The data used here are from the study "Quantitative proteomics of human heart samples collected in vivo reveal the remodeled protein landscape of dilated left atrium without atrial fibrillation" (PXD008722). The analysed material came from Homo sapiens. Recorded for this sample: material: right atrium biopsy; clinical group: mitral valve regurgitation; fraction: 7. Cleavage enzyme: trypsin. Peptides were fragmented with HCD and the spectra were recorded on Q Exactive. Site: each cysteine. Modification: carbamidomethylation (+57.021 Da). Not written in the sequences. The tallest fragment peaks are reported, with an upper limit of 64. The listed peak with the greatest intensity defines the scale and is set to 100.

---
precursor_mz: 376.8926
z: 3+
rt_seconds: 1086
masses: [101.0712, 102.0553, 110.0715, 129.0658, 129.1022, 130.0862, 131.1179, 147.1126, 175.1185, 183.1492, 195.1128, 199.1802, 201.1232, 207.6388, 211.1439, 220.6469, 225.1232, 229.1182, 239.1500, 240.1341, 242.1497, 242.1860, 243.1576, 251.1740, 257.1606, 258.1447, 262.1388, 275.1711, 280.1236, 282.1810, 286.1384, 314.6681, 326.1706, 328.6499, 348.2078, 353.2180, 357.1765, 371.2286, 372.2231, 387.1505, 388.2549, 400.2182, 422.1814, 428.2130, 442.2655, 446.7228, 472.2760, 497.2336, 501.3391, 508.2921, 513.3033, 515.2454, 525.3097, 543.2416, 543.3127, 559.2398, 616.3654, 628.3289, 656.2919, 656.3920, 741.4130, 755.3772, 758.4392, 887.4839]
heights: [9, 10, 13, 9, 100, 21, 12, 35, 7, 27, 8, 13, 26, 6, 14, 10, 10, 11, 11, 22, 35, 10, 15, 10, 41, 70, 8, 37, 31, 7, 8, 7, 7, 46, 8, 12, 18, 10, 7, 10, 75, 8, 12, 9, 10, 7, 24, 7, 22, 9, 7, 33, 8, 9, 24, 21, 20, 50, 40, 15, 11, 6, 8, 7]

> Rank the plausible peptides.
IKEAADIIQK (secure)

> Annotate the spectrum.
147.1126 is y1, 275.1711 is y2, 388.2549 is y3, 501.3391 is y4, 251.1740 is y4²⁺, 616.3654 is y5, 758.4392 is y7, 887.4839 is y8, 508.2921 is y9²⁺, 242.1860 is b2, 371.2286 is b3, 442.2655 is b4, 513.3033 is b5, 628.3289 is b6, 314.6681 is b6²⁺, 741.4130 is b7, 129.1022 is y1-H2O, 130.0862 is y1-NH3, 257.1606 is y2-H2O, 258.1447 is y2-NH3, 353.2180 is b3-H2O, 387.1505 is internal-EAAD, 400.2182 is internal-KEAA, 101.0712 is imm. Q, 102.0553 is imm. E

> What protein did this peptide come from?
Exocyst complex component 5 (EXOC5, O00471), residues 156 to 165.

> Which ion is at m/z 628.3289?
The m/z 628.3289 peak is b6, meaning the first 6 residues (IKEAAD), charge 1+.

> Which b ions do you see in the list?
b2, b3, b4, b5, b6 and b7.